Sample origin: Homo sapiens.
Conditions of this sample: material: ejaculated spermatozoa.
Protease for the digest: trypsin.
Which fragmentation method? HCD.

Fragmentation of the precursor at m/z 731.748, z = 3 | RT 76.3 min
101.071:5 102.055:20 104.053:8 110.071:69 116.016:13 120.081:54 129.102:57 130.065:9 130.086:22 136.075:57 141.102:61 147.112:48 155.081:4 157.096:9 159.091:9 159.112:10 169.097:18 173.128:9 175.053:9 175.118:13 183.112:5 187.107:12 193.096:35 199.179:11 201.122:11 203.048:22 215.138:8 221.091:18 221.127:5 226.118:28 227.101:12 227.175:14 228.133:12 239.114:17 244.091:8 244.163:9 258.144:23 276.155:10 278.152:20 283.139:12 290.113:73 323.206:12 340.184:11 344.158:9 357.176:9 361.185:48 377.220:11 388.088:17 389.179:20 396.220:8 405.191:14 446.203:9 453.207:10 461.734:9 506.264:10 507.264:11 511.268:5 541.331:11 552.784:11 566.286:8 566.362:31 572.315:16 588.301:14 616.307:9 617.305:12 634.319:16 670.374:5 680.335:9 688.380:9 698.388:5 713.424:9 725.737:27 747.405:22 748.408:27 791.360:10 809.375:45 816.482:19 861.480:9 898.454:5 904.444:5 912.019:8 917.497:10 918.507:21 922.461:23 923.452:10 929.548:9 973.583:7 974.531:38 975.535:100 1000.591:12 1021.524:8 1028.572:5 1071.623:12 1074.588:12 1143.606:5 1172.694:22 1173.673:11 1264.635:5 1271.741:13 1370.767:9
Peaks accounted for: 147.11 -> y1 +K; 276.16 -> y2 +E; 688.38 -> y6; 816.48 -> y7 +K; 929.55 -> y8 +I; 1000.59 -> y9 +A; 1071.62 -> y10 +A; 1172.69 -> y11 +T; 1271.74 -> y12 +V; 1028.57 -> y19²⁺; 239.11 -> b2 +HT; 453.21 -> b4 +DV; 566.29 -> b5 +L; 680.34 -> b6 +N; 809.38 -> b7 +E; 405.19 -> b7²⁺; 922.46 -> b8 +I; 461.73 -> b8²⁺; 1021.52 -> b9 +V; 511.27 -> b9²⁺; 1264.64 -> b12 +TAA; 129.10 -> y1-H2O; 130.09 -> y1-NH3; 258.14 -> y2-H2O; 541.33 -> y5-H2O; 670.37 -> y6-H2O; 912.02 -> y17-NH3²⁺; 791.36 -> b7-H2O; 904.44 -> b8-H2O; 552.78 -> b10-H2O²⁺; 588.30 -> b11-H2O²⁺; 725.74 -> precursor-H2O³⁺; 357.18 -> internal LNE; 102.06 -> imm(E); 110.07 -> imm(H)
Top candidate: HTDVLNEIVTAAIKEVAIEK (0.90)
Mods: none
Explained intensity: 35%
From protein: Dynein axonemal heavy chain 10 (DNAH10, Q8IVF4)
Location: 1378-1397
Stretches of unproven order: D3-V4, E15-I18